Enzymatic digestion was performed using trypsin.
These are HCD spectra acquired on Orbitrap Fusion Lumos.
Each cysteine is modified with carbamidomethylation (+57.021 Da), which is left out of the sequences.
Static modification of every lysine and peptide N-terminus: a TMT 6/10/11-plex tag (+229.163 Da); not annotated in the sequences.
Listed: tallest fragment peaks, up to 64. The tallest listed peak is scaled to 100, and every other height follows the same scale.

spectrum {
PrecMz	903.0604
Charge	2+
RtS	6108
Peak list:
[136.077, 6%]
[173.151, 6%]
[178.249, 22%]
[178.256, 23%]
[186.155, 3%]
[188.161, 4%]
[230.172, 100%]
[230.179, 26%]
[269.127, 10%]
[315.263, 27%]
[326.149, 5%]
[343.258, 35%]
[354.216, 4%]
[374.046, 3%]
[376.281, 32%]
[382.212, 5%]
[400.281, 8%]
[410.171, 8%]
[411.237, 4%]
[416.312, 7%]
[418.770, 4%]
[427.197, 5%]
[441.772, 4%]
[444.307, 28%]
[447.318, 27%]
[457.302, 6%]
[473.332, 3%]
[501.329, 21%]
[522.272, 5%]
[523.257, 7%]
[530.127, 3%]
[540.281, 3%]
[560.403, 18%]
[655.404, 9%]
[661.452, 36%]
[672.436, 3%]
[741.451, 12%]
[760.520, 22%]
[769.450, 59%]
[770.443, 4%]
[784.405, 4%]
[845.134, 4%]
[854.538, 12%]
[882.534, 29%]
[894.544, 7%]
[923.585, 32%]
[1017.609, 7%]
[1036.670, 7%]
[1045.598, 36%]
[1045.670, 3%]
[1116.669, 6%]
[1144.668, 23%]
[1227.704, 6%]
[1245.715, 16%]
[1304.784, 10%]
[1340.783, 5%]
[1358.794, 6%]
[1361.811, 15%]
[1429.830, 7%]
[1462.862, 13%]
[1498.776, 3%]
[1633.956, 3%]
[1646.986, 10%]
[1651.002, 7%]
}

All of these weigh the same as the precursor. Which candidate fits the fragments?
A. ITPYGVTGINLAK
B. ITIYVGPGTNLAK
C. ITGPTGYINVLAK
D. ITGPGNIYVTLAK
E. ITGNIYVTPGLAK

D, sequence ITGPGNIYVTLAK.

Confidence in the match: 99%
Annotation: immonium Y at 136.077; whole tag at 230.172; int(PGN) at 269.127; a(1) at 315.263; int(GPGN) at 326.149; b(1) at 343.258; y(1) at 376.281; int(PGNI) at 382.212; a(2) at 416.312; b(2) at 444.307; y(2) at 447.318; a(3) at 473.332; b(3) at 501.329; y(3) at 560.403; b(5) at 655.404; y(4) at 661.452; a(6) at 741.451; y(5) at 760.520; b(6) at 769.450; a(7) at 854.538; b(7) at 882.534; precursor-NH3++ at 894.544; y(6) at 923.585; a(8) at 1017.609; y(7) at 1036.670; b(8) at 1045.598; a(9) at 1116.669; b(9) at 1144.668; b(10)-H2O at 1227.704; b(10) at 1245.715; y(10) at 1304.784; b(11)-H2O at 1340.783; b(11) at 1358.794; y(11) at 1361.811; b(12) at 1429.830; y(12) at 1462.862